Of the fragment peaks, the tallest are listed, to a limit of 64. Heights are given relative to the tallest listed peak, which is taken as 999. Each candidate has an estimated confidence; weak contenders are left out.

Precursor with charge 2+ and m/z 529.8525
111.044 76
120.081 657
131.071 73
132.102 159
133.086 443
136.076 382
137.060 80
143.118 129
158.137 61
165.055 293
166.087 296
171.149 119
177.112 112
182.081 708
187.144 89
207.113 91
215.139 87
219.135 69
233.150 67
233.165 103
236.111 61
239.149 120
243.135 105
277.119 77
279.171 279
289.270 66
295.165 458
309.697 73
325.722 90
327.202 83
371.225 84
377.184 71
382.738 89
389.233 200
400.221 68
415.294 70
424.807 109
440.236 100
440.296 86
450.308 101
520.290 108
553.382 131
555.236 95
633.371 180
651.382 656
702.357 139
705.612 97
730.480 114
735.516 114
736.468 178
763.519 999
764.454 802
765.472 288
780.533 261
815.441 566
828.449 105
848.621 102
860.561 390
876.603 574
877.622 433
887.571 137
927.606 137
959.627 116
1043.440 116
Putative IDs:
* VVQKLVLFL [very strong]
Error: +0.5 ppm
Explained intensity: 24%
Bonds covered: 5 of 8
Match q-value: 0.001
From protein: Dual E2 ubiquitin-conjugating enzyme/E3 ubiquitin-protein ligase BIRC6 (BIRC6, Q9NR09)
Species: Homo sapiens
Observed mass: 1057.690 Da
Order not shown by the fragments: K4-L7
What each peak is: y1 +L = 132.102; y2 +F = 279.171; y7 = 860.561; y8 +V = 959.627; b3 +VVQ = 327.202; b7 = 780.533; b8 +F = 927.606; b7-NH3 = 763.519; a2 = 171.149; Imm-F = 120.081
Probably mixed in: AVLRIPILY, charge 2, m/z 529.34; its peaks: y1 = 182.081; y2 = 295.165; b4 = 440.296; b5 = 553.382; b8 = 876.603; y7 = 887.571

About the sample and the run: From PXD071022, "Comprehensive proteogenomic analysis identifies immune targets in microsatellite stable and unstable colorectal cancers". Sample organism: Homo sapiens. Recorded for this sample: material: primary tumor tissue (colon); clinical group: gastrointestinal stromal tumor; extract: HLA class I peptides (W6/32 immunoprecipitation). Note that the peptides were measured with no protease digestion. Spectra from Orbitrap Ascend.